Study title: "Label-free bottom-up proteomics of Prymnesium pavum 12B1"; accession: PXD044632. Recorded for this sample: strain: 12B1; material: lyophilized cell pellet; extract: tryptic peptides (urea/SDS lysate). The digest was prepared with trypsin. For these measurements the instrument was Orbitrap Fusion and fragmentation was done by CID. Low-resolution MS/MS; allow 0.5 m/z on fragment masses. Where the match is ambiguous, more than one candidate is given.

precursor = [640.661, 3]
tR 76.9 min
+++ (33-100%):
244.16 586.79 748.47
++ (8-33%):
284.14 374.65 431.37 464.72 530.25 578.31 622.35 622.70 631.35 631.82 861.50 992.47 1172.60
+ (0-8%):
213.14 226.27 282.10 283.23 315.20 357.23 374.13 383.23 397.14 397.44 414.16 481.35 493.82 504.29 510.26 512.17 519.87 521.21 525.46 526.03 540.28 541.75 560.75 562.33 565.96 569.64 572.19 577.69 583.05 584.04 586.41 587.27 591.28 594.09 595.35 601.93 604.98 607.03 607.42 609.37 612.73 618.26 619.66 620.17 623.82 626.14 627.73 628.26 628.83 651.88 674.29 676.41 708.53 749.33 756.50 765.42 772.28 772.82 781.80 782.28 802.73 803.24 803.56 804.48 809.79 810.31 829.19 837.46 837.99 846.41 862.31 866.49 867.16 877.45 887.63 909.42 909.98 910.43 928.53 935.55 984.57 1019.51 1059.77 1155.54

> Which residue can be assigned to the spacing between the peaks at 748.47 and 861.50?
The match is leucine or isoleucine (L/I): gap 113.03, residue mass 113.08.

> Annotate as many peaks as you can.
y7 at 748.47, b12(2+) at 586.79, y8 at 861.50, b11(2+) at 530.25, b10(2+) at 464.72, b12 at 1172.60, y9 at 992.47, y8(2+) at 431.37, b6 at 540.28, b10 at 928.53, y18(2+) at 909.98, b9(2+) at 383.23, b9 at 765.42, y7 M+1 at 749.33, y8 M+1 at 862.31, b3 at 315.20, b8-H2O at 676.41

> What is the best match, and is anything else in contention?
#1 TGRPAGPGAYMLPNGSFVK: 0.99